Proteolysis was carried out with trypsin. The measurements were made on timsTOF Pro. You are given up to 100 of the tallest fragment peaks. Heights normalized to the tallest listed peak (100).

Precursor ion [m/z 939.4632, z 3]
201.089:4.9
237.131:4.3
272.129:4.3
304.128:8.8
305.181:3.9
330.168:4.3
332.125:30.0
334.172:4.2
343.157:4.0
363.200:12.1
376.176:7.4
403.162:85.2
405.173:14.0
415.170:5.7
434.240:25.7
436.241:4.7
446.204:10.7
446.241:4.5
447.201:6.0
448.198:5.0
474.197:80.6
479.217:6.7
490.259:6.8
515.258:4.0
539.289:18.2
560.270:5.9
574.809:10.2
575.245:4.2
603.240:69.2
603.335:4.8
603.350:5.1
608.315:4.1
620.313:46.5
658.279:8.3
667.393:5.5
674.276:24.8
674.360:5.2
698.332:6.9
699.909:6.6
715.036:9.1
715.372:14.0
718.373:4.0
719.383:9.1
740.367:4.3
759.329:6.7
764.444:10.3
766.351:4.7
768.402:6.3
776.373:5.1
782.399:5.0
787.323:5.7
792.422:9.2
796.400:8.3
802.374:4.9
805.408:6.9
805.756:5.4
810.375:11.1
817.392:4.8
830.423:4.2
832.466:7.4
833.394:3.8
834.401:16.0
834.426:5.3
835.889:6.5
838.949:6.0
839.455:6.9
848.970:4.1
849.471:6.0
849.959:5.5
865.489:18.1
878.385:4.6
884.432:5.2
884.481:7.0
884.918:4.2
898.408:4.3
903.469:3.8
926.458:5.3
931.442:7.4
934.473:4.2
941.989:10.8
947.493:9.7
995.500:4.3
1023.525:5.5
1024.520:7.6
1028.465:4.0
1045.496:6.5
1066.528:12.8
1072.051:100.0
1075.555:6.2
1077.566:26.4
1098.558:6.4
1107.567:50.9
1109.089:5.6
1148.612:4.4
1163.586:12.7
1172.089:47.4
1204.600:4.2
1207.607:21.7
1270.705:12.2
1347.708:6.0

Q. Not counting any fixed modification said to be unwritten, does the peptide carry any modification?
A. Yes. To report: cyclisation to pyroglutamate on the N-terminus.

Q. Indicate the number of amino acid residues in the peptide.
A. It contains 27 residues.

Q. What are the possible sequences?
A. [Gln->pyro-Glu]-QGYAAEAPYDAIHVGAAAPDTPHELIR (99%)

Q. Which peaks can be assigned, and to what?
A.
| m/z | ion |
|---|---|
| 667.393 | y5 |
| 764.444 | y6 |
| 865.489 | y7 |
| 1077.566 | y9 |
| 539.289 | y9++ |
| 1148.612 | y10 |
| 574.809 | y10++ |
| 1347.708 | y13 |
| 674.360 | y13++ |
| 792.422 | y15++ |
| 848.970 | y16++ |
| 884.481 | y17++ |
| 941.989 | y18++ |
| 1023.525 | y19++ |
| 1072.051 | y20++ |
| 1107.567 | y21++ |
| 1172.089 | y22++ |
| 1207.607 | y23++ |
| 332.125 | b3 |
| 403.162 | b4 |
| 474.197 | b5 |
| 603.240 | b6 |
| 674.276 | b7 |
| 715.372 | y14-NH3++ |
| 1098.558 | y21-H2O++ |
| 1163.586 | y22-NH3++ |
| 304.128 | a3 |
| 446.204 | a5 |
| 575.245 | a6 |
| 201.089 | int. AE |
| 560.270 | int. PYDAI |
| 849.471 | y16++ isotope |